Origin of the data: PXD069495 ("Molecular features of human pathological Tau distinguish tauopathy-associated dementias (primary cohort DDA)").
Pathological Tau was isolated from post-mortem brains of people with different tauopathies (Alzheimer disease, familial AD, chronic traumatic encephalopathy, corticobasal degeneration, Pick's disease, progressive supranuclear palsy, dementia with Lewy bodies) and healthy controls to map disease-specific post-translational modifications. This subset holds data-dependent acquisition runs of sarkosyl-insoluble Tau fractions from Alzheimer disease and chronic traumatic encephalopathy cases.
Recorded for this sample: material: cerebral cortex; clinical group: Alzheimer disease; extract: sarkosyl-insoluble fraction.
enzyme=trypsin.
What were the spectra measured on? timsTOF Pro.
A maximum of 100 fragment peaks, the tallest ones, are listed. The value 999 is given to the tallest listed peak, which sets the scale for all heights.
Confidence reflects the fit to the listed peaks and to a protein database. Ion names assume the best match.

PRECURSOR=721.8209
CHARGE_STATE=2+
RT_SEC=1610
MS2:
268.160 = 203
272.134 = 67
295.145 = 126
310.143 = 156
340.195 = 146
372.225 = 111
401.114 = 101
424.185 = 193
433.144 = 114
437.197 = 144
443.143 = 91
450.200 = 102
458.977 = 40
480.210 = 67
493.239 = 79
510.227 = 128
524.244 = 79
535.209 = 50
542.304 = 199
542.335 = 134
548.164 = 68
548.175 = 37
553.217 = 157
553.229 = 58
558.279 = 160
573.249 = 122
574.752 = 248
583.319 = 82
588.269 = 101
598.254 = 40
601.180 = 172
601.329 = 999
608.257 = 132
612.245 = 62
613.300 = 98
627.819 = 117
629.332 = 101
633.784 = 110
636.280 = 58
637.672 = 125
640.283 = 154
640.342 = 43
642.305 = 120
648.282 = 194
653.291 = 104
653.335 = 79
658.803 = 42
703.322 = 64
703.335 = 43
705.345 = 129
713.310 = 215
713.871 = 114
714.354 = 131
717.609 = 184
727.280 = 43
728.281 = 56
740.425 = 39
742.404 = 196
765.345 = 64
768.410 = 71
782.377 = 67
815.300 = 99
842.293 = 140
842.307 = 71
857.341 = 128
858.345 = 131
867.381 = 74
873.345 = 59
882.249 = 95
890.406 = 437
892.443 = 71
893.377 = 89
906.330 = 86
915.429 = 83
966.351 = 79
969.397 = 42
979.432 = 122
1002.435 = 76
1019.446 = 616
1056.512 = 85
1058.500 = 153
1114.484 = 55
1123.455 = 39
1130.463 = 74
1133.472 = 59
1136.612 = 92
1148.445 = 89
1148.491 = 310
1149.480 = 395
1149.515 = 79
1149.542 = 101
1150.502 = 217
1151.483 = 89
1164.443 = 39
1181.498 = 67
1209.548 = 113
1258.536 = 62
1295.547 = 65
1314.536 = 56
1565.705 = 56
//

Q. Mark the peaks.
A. y5 (601.329), y7 +C[+71.0371]D (890.406), y8 +E (1019.446), y8²⁺ (510.227), y9 +E (1148.491), y9²⁺ (574.752), y10 +F (1295.547), y10²⁺ (648.282), b2 +FF (295.145), b3 +E (424.185), b4 +E (553.229), b5 +C[+71.0371] (727.280), b6 +D (842.307), b9 +PNK (1181.498), y3-H2O (372.225), y5-H2O (583.319), y7-NH3²⁺ (437.197), y8-NH3 (1002.435), y9-H2O (1130.463), b4-H2O (535.209), precursor-NH3²⁺ (713.310), int EEC[+71.0371]D (548.164)

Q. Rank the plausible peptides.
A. FFEEC[+71.0371]DPNKDK (0.99)